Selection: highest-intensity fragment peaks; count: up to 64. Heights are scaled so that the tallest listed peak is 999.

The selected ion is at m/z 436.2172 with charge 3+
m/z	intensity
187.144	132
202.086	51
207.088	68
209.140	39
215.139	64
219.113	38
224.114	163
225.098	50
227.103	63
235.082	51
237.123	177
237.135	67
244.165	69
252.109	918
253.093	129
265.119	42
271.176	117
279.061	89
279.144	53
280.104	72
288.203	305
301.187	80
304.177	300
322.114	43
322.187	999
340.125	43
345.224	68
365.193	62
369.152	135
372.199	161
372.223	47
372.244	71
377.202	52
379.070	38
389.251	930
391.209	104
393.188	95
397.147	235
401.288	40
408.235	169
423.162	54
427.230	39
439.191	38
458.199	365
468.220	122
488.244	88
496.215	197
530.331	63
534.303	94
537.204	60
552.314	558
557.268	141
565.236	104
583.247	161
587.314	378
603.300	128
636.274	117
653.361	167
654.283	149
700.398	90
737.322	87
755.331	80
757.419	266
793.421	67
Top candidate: GSDHVSATYTLR
How sure: confident, 99%
Calculated mass: 1305.6313 Da
Intensity explained: 38%
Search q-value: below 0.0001
Protein match: Outer membrane lipoprotein Blc (blc, Q8KBG4)
Species: Chlorobaculum tepidum
Measured neutral mass: 1305.630 Da
Residues the ladder does not order: G1-H4, L11-R12
Interpreted peaks: 288.20 -> y2, 389.25 -> y3, 552.31 -> y4, 653.36 -> y5, 397.15 -> b4, 496.22 -> b5, 583.25 -> b6, 654.28 -> b7, 755.33 -> b8, 271.18 -> y2-17, 372.22 -> y3-17, 534.30 -> y4-18, 793.42 -> y7-18, 565.24 -> b6-18, 636.27 -> b7-18, 737.32 -> b8-18, 369.15 -> a4, 468.22 -> a5, 322.11 -> internal SDH-18, 340.13 -> internal SDH, 439.19 -> internal SDHV

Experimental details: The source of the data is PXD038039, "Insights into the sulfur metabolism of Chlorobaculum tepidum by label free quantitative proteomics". Origin (species): Chlorobaculum tepidum TLS. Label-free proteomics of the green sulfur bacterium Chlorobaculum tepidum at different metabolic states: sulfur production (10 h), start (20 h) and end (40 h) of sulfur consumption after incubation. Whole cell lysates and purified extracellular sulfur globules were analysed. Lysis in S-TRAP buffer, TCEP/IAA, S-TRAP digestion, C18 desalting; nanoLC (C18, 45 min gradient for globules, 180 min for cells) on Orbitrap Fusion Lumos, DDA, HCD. Protease: trypsin. The method of fragmentation was HCD.